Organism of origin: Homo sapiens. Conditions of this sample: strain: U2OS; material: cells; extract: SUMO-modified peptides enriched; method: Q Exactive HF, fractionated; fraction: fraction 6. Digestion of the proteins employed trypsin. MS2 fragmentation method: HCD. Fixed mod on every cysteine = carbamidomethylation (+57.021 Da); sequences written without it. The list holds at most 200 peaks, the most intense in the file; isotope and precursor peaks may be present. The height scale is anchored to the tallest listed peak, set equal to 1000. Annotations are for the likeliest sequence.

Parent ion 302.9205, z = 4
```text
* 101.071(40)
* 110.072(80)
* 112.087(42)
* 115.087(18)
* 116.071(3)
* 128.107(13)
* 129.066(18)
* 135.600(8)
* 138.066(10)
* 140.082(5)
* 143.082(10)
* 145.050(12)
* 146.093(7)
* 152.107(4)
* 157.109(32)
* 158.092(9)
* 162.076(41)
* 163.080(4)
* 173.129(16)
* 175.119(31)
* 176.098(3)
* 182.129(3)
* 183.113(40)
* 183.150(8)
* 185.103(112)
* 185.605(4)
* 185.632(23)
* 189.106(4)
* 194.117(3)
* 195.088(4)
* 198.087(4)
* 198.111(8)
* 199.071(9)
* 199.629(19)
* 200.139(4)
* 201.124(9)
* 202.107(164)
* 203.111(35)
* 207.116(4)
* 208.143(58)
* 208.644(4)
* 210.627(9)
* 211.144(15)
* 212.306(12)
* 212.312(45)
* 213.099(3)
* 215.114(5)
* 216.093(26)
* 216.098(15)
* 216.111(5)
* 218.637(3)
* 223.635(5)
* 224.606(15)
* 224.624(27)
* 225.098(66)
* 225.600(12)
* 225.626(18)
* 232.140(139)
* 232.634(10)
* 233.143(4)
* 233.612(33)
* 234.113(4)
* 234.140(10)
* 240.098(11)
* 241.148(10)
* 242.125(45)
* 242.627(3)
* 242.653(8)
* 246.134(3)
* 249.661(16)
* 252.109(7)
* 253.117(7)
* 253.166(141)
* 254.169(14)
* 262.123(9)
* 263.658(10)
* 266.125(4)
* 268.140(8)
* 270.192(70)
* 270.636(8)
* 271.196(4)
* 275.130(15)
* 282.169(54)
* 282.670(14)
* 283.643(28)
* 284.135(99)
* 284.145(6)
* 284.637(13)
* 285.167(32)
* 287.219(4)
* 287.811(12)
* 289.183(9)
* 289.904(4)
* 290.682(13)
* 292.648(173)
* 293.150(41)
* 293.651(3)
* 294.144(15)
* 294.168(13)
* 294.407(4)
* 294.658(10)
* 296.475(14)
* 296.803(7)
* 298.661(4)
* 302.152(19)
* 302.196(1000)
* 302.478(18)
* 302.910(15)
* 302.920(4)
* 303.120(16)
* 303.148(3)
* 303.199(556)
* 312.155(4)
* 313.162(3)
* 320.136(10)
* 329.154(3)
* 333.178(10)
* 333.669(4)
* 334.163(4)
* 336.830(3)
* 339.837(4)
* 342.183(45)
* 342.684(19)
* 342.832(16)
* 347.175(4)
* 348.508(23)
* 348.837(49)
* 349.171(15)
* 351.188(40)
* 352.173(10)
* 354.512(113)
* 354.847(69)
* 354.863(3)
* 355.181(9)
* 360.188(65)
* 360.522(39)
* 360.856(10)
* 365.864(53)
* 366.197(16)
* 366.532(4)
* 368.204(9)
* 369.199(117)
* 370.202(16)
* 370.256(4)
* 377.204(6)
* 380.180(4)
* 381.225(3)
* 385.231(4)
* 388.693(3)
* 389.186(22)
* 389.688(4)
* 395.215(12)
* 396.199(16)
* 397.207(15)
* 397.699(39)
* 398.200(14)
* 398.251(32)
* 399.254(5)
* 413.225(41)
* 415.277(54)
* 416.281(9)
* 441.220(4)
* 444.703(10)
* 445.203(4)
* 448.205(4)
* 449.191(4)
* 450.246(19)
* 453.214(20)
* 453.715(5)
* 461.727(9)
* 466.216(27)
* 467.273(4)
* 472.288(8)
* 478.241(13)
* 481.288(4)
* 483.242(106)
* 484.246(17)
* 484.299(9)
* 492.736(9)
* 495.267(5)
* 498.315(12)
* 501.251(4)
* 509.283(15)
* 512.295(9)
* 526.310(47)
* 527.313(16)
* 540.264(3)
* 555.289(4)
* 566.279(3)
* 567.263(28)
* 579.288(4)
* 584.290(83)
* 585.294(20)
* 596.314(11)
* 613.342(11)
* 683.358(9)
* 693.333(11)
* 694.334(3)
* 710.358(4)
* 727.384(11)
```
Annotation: 175.12 y1 +R, 232.14 y2 +G, 369.20 y3 +H, 185.10 y3 2+, 483.24 y4 +N, 242.13 y4 2+, 584.29 y5 +T, 292.65 y5 2+, 683.36 y6 +V, 342.18 y6 2+, 365.86 y9 3+ +RQQ, 270.19 b2 +LR, 135.60 b2 2+, 398.25 b3 +Q, 199.63 b3 2+, 526.31 b4 +Q, 263.66 b4 2+, 157.11 y1-H2O, 158.09 y1-NH3, 215.11 y2-NH3, 351.19 y3-H2O, 352.17 y3-NH3, 466.22 y4-NH3, 233.61 y4-NH3 2+, 566.28 y5-H2O, 567.26 y5-NH3, 283.64 y5-H2O 2+, 284.14 y5-NH3 2+, 333.18 y6-H2O 2+, 333.67 y6-NH3 2+, 397.70 y7-NH3 2+, 461.73 y8-NH3 2+, 253.17 b2-NH3, 381.23 b3-NH3, 509.28 b4-NH3, 370.26 a3, 498.32 a4, 298.66 precursor-NH3 4+, 302.92 precursor 4+, 173.13 int(VT-CO), 183.11 int(VT-H2O), 195.09 int(HG), 198.09 int(TN-H2O), 201.12 int(VT), 216.10 int(TN), 252.11 int(NH), 285.17 int(RQ), 413.23 int(RQQ), 512.30 int(RQQV), 101.07 Q immonium, 110.07 H immonium, 112.09 R-NH3 immonium, 185.61 y3 2+ 13C, 233.14 y2 13C, 234.11 y4-NH3 2+ 13C, 242.63 y4 2+ 13C, 254.17 b2-NH3 13C, 271.20 b2 13C, 284.15 y5-H2O 2+ 13C, 284.64 y5-NH3 2+ 13C, 293.15 y5 2+ 13C, 293.65 y5 2+ 13C2, 342.68 y6 2+ 13C, 366.20 y9 3+ 13C, 366.53 y9 3+ 13C2, 370.20 y3 13C, 398.20 y7-NH3 2+ 13C, 399.25 b3 13C, 484.25 y4 13C, 527.31 b4 13C, 585.29 y5 13C
Best hit: LRQQVTNHGR, 0.99
Modifications: none
Calculated monoisotopic mass: 1207.6534 Da
Precursor mass error: -0.4 ppm
Protein match: Zinc finger protein 263 (ZNF263, O14978)
Protein positions: 126-135
Species: Homo sapiens